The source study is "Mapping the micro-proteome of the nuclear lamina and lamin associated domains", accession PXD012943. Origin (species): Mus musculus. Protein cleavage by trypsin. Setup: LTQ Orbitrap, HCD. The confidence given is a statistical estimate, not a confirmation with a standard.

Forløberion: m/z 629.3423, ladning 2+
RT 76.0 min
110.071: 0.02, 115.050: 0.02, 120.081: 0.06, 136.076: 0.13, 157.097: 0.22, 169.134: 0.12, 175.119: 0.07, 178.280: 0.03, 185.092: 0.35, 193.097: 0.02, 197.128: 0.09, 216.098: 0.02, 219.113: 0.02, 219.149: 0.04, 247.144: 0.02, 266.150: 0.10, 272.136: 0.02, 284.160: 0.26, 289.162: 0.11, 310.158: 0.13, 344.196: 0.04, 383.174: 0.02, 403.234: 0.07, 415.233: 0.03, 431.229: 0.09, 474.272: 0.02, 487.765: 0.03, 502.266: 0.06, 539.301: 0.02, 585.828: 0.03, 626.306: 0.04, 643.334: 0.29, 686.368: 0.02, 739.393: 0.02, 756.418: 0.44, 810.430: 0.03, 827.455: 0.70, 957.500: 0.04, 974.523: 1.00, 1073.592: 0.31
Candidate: SPVFALK(+226.08)NR, probability 90%
Mods: biotinylation on K7
Monoisotopic mass: 1256.6700 Da
Matched intensity: 92%
Bonds covered: 8 of 8
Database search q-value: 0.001
Taxon: Mus musculus
Neutral mass: 1256.670 Da
Ion assignments:
120.081: imm(F)
157.097: a2+
169.134: internal-PV-CO
175.119: y1+
185.092: b2+
197.128: internal-PV
219.113: internal-FA
219.149: internal-VF-CO
247.144: internal-VF
266.150: b3-H2O+
272.136: y2-NH3+
284.160: b3+
289.162: y2+
344.196: internal-PVF
403.234: a4+
415.233: internal-PVFA
431.229: b4+
474.272: a5+
487.765: y6++
502.266: b5+
539.301: internal-ALK(+226.08)
585.828: y8++
626.306: y3-NH3+
643.334: y3+
686.368: internal-FALK(+226.08)
739.393: y4-NH3+
756.418: y4+
810.430: y5-NH3+
827.455: y5+
957.500: y6-NH3+
974.523: y6+
1073.592: y7+